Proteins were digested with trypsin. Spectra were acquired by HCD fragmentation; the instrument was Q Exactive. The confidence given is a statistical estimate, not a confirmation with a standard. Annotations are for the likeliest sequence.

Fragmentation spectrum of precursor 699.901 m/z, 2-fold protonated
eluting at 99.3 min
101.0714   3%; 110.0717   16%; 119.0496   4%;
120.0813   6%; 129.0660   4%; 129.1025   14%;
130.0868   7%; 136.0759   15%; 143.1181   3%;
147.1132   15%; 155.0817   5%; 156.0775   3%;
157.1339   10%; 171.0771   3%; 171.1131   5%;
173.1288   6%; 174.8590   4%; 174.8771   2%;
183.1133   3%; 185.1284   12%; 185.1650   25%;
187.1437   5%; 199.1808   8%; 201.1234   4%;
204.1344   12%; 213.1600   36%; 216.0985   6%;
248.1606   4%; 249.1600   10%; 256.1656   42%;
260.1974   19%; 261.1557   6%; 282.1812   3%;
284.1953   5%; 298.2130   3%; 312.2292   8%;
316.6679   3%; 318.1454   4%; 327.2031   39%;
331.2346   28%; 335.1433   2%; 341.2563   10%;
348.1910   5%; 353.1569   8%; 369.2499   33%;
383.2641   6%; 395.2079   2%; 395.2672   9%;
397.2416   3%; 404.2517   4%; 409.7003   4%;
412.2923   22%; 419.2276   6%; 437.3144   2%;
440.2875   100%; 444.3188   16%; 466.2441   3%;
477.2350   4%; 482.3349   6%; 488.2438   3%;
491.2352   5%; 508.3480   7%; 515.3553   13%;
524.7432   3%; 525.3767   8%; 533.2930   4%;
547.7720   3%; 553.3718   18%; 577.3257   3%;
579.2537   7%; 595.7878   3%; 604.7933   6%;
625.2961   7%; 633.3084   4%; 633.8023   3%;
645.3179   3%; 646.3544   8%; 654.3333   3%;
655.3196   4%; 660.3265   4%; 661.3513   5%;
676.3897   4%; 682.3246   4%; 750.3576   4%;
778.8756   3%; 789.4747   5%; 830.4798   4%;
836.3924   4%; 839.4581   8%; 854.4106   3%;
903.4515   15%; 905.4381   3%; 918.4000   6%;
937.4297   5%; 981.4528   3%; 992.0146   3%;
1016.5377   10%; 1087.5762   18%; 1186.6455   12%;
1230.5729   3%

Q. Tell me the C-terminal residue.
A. K (lysine).

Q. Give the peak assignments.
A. 147.1132 y1 +K, 204.1344 y2 +G, 404.2517 y4 +SI, 533.2930 y5 +E, 661.3513 y6 +Q, 395.2079 y7++ +Q, 903.4515 y8 +N, 1016.5377 y9 +L, 1087.5762 y10 +A, 1186.6455 y11 +V, 213.1600 b2 +VL, 312.2292 b3 +V, 383.2641 b4 +A, 129.1025 y1-H2O, 130.0868 y1-NH3, 185.1650 a2, 101.0714 imm Q

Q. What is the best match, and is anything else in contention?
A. VLVALNQQESIGK
Probability: 0.99